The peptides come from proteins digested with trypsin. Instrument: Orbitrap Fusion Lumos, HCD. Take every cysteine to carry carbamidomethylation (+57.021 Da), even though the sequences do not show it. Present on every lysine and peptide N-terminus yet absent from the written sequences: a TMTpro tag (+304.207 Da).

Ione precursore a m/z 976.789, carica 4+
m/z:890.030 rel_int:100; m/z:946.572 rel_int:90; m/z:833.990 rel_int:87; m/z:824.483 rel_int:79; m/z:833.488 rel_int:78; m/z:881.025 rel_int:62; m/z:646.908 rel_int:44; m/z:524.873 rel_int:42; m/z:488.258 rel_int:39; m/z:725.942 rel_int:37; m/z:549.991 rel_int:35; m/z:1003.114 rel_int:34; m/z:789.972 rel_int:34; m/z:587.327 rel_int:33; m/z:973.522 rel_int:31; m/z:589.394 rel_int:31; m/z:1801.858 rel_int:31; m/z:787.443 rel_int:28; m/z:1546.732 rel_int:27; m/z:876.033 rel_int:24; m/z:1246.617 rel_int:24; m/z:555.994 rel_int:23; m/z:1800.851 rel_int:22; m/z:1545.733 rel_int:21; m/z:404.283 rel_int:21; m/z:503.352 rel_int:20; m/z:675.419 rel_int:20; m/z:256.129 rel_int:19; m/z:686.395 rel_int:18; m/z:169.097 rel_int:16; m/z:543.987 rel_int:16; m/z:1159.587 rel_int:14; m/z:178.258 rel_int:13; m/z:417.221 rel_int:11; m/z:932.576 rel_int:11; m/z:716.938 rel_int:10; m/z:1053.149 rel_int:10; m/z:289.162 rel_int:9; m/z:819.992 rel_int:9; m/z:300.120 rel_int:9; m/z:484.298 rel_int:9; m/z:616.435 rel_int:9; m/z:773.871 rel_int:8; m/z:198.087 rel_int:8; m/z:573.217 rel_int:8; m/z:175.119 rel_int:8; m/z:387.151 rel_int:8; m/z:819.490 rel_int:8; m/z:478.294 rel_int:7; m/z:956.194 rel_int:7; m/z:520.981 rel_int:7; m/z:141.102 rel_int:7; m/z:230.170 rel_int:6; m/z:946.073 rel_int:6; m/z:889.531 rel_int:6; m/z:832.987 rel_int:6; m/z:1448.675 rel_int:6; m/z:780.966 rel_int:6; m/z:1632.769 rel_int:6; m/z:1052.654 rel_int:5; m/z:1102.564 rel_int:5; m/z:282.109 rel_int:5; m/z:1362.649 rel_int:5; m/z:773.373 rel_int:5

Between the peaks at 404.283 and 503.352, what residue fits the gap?
The spacing of 99.069 matches valine (V), whose residue mass is 99.068.

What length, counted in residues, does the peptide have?
A total of 31 residues.

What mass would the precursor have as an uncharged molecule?
3903.127 Da, obtained as 4 × (m/z − 1.00728).

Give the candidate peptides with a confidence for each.
* VVIKEDGTQSLIIVPASPSDSGEWTVVAQNR 0.99

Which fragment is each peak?
890.03 = b11 2+ | 946.57 = b12 2+ | 833.99 = b10 2+ isotope | 824.48 = b10-H2O 2+ | 833.49 = b10 2+ | 881.03 = b11-H2O 2+ | 646.91 = b6 2+ | 524.87 = b4 2+ | 488.26 = y4 | 725.94 = b8 2+ | 1003.11 = b13 2+ | 789.97 = b9 2+ | 587.33 = y5 | 973.52 = y8 | 589.39 = b5 2+ | 1801.86 = y17 isotope | 787.44 = y7 | 1546.73 = y14 isotope | 1246.62 = y11 | 1800.85 = y17 | 1545.73 = y14 | 404.28 = b1 | 503.35 = b2 | 675.42 = b7 2+ | 256.13 = internal-PAS | 686.40 = y6 | 169.10 = internal-PA | 1159.59 = y10 | 417.22 = y3 | 716.94 = b8-H2O 2+ | 1053.15 = b14 2+ isotope | 289.16 = y2 | 300.12 = internal-PSD | 616.44 = b3 | 773.87 = y14 2+ isotope | 573.22 = internal-PSDSGE | 175.12 = y1 | 387.15 = internal-SPSD | 141.10 = internal-PA-CO | 1448.68 = y13 | 780.97 = b9-H2O 2+ | 1632.77 = y15 | 1052.65 = b14 2+ | 1102.56 = y9 | 282.11 = internal-PSD-H2O | 773.37 = y14 2+

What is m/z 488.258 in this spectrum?
m/z 488.258 is identified as y4, representing the last 4 residues (AQNR), charge 1+.

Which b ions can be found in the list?
b1, b2, b3, b4, b5, b6, b7, b8, b9, b10, b11, b12, b13 and b14.

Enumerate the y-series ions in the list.
y1, y2, y3, y4, y5, y6, y7, y8, y9, y10, y11, y13, y14, y15 and y17.